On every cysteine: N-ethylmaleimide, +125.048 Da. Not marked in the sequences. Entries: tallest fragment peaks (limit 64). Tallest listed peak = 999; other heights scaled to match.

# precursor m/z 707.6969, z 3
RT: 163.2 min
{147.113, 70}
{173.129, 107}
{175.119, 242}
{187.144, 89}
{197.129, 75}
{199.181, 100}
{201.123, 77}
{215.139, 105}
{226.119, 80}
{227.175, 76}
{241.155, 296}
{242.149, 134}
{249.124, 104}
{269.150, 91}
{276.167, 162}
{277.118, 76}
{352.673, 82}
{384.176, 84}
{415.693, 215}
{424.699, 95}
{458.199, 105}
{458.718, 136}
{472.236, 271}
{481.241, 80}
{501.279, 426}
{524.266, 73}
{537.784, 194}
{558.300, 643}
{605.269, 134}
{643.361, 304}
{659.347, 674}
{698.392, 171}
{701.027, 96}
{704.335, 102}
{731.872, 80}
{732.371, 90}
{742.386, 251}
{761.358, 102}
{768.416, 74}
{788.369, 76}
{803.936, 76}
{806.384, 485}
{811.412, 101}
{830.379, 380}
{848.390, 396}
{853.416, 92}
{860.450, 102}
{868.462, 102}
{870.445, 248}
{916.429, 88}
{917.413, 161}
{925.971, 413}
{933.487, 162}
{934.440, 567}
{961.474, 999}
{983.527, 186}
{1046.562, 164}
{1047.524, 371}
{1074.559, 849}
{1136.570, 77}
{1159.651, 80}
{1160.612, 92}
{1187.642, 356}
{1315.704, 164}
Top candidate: RGEDFVGSLLLQM[+15.9949]TGPQTR
Reliability: near certain, 99%
Modified residues: oxidation on M13
Elemental formula: C90H149N27O30S
Theoretical neutral mass: 2120.0684 Da
Precursor error: +0.2 ppm
Matched intensity: 79%
Peak assignments:
ion	m/z
y1 +R	175.119
y2 +T	276.167
y4 +PQ	501.279
y5 +G	558.300
y6 +T	659.347
y7 +M[+15.9949]	806.384
y8 +Q	934.440
y9 +L	1047.524
y9++	524.266
y10 +L	1160.612
b4	458.199
b5 +F	605.269
b6 +V	704.335
b6++	352.673
b7 +G	761.358
b8 +S	848.390
b8++	424.699
b9 +L	961.474
b9++	481.241
b10 +L	1074.559
b10++	537.784
b11 +L	1187.642
b12 +Q	1315.704
b13++ +M[+15.9949]	731.872
y7-CH4SO	742.386
y7-H2O	788.369
y8-CH4SO	870.445
y8-H2O	916.429
y8-NH3	917.413
y8-H2O++	458.718
y9-CH4SO	983.527
b8-H2O	830.379
b8-H2O++	415.693
b9-H2O++	472.236
a10	1046.562
a11	1159.651
int(SL-CO)	173.129
int(LL-CO)	199.181
int(SL)	201.123
int(PQ)	226.119
int(LL)	227.175
int(LQ)	242.149
b13++ 13C	732.371

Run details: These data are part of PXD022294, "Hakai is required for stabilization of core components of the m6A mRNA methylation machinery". The sample is from Drosophila melanogaster. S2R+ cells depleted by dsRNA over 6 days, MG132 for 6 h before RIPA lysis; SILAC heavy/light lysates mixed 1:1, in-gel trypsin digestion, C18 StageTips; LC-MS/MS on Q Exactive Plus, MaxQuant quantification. Digestion enzyme: trypsin. Fragmentation was carried out by HCD, with Q Exactive Plus as the instrument.